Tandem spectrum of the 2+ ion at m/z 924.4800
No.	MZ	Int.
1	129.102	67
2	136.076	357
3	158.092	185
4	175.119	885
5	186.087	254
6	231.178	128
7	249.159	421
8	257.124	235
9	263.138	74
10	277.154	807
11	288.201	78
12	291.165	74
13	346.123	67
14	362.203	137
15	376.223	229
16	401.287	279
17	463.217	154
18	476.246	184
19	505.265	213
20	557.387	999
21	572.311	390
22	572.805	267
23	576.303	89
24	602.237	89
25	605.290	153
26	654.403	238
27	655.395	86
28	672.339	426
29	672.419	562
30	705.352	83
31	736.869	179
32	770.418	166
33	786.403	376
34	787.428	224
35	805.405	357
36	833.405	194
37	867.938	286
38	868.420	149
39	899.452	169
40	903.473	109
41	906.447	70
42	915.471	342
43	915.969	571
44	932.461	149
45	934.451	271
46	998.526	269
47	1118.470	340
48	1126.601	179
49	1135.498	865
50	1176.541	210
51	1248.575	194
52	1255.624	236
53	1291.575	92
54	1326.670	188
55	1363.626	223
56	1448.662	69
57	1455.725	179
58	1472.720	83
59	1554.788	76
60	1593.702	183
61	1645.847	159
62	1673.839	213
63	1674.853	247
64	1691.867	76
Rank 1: IYVEAEQVEDDRLLR, 99%
Modified residues: none | Precursor error: +1.6 ppm | Matched intensity: 68% | Bonds covered: 13 of 14 | Source protein: Puromycin-sensitive aminopeptidase (NPEPPS, P55786) | Protein's organism: Homo sapiens | Order not shown by the fragments: E9-D10
Peak annotations:
Y immonium	136.076
y1-NH3	158.092
y1	175.119
a2	249.159
int. YV	263.138
b2	277.154
y2	288.201
b3	376.223
y3	401.287
int. YVEA	463.217
b4	505.265
y4	557.387
y9++	572.311
b5	576.303
y5-H2O	654.403
y5-NH3	655.395
y5	672.419
b6	705.352
y12++	736.869
y6-NH3	770.418
y13++	786.403
a7	805.405
b7	833.405
y14++	867.938
y7-NH3	899.452
precursor-H2O++	915.471
precursor-NH3++	915.969
b8	932.461
y8-NH3	998.526
b10	1176.541
y10-NH3	1255.624
b11	1291.575
y11-NH3	1326.670
y12-NH3	1455.725
y12	1472.720
y13-NH3	1554.788
a14	1645.847
b14	1673.839
b14 iso1	1674.853

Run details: Origin (species): Homo sapiens. Fragmented using HCD.